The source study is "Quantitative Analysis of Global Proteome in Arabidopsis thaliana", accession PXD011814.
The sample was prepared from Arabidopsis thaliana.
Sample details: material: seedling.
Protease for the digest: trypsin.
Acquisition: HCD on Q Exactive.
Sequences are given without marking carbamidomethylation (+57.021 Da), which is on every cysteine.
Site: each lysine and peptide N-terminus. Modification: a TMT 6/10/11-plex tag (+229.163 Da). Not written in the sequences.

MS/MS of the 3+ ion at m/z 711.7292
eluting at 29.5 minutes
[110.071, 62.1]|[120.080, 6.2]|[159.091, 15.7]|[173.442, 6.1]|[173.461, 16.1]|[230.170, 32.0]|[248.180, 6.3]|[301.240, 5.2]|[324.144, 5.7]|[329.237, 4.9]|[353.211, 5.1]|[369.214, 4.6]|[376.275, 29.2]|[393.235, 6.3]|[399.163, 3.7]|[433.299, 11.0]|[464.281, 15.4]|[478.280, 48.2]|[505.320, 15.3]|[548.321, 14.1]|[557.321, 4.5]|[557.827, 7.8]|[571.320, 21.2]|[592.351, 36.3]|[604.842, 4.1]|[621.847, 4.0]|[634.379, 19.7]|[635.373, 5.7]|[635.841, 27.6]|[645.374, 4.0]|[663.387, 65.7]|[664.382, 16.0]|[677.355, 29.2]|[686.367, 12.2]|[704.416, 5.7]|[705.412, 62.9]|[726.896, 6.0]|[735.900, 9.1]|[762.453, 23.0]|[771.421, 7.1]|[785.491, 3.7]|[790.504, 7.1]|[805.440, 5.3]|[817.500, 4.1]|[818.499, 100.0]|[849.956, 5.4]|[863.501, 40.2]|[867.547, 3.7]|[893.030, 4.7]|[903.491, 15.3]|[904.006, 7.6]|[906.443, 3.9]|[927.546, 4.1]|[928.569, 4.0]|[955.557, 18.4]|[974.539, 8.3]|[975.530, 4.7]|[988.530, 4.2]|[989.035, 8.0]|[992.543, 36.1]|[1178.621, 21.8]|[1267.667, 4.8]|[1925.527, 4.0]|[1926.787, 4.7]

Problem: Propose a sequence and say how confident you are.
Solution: YLQALHWETVASEK (confidence 99%)

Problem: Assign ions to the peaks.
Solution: imm H at 110.071; imm W at 159.091; whole tag at 230.170; internal-HW at 324.144; y1 at 376.275; b1 at 393.235; b6++ at 478.280; y2 at 505.320; b7++ at 571.320; y3 at 592.351; b3 at 634.379; b8++ at 635.841; y4-H2O at 645.374; y4 at 663.387; b9-H2O++ at 677.355; b9++ at 686.367; b4 at 705.412; b10-H2O++ at 726.896; b10++ at 735.900; y5 at 762.453; b11++ at 771.421; a5 at 790.504; y12-H2O++ at 805.440; b5 at 818.499; y6 at 863.501; b6 at 955.557; y7-H2O at 974.539; y7-NH3 at 975.530; y7 at 992.543; y8 at 1178.621

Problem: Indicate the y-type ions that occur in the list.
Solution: y1, y2, y3, y4, y5, y6, y7 and y8.

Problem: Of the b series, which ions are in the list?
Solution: b1, b3, b4, b5, b6, b7, b8, b9, b10 and b11.